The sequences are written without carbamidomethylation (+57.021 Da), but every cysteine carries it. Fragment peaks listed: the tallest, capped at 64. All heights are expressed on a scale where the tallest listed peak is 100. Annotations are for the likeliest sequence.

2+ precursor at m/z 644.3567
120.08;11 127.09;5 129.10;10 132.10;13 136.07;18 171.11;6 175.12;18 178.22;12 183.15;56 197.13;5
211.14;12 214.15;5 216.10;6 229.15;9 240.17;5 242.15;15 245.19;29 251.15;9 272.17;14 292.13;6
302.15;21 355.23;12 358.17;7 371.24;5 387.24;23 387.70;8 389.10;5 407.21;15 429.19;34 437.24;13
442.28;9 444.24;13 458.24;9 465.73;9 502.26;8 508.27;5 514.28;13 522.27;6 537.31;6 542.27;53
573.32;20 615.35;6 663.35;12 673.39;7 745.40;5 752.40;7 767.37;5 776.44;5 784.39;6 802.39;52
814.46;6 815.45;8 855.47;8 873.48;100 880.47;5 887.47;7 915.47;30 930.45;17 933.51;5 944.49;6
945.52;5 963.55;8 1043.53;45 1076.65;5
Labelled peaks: 132.10 (y1) | 136.07 (imm(Y)) | 245.19 (y2) | 292.13 (b2) | 355.23 (y3-H2O) | 429.19 (b3) | 458.24 (b7(2+)) | 502.26 (PYIQ internal) | 514.28 (a4) | 522.27 (b8(2+)) | 542.27 (b4) | 615.35 (PYIQI internal) | 802.39 (b6) | 887.47 (a7) | 915.47 (b7) | 1043.53 (b8)
Suggested sequence: YQHLPYIQIL
Assignment confidence: very high
Alternatives: none in contention
Modifications: none
Calculated monoisotopic mass: 1286.7023 Da
Bonds covered: 7 of 9
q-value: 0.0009
From protein: Inositol polyphosphate 5-phosphatase K (INPP5K, Q9BT40)
Location: 104-113
Measured neutral mass: 1286.699 Da
Residues the ladder does not order: Y1-Q2, P5-Y6

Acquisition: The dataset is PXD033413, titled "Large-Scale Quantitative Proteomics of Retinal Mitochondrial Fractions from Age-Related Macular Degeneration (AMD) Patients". Sampled organism(s): Homo sapiens. Recorded for this sample: material: retinal pigment epithelium, organelle-enriched fraction; clinical group: early AMD (Minnesota Grading System stage 2). Peptides were produced with trypsin as the protease. Measurements were performed with Orbitrap Fusion Lumos as the instrument.